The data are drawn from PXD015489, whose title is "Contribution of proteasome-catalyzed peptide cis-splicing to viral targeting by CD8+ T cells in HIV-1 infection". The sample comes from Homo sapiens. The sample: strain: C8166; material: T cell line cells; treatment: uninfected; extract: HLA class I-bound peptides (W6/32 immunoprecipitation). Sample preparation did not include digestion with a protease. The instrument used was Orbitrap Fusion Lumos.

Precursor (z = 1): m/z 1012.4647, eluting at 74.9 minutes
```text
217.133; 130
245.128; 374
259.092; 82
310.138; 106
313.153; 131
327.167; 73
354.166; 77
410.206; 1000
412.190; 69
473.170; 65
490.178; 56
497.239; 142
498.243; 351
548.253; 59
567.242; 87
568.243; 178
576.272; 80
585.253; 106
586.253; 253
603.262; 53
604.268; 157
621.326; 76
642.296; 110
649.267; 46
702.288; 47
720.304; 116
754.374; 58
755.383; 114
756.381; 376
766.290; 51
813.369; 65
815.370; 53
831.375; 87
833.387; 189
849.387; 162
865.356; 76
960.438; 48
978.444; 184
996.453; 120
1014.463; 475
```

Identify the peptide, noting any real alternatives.
EEIGSSPFF (99%)

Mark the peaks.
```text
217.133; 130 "unknown"
245.128; 374 "unknown"
259.092; 82 "b2"
310.138; 106 "unknown"
313.153; 131 "y2"
327.167; 73 "unknown"
354.166; 77 "unknown"
410.206; 1000 "y3"
412.190; 69 "unknown"
473.170; 65 "unknown"
490.178; 56 "unknown"
497.239; 142 "y4"
498.243; 351 "unknown"
548.253; 59 "unknown"
567.242; 87 "unknown"
568.243; 178 "unknown"
576.272; 80 "unknown"
585.253; 106 "b6-H2O"
586.253; 253 "unknown"
603.262; 53 "b6"
604.268; 157 "unknown"
621.326; 76 "unknown"
642.296; 110 "unknown"
649.267; 46 "unknown"
702.288; 47 "unknown"
720.304; 116 "unknown"
754.374; 58 "y7"
755.383; 114 "unknown"
756.381; 376 "unknown"
766.290; 51 "unknown"
813.369; 65 "unknown"
815.370; 53 "unknown"
831.375; 87 "unknown"
833.387; 189 "unknown"
849.387; 162 "unknown"
865.356; 76 "unknown"
960.438; 48 "unknown"
978.444; 184 "unknown"
996.453; 120 "unknown"
1014.463; 475 "unknown"
```

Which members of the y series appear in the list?
y2, y3, y4 and y7.

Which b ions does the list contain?
b2 and b6.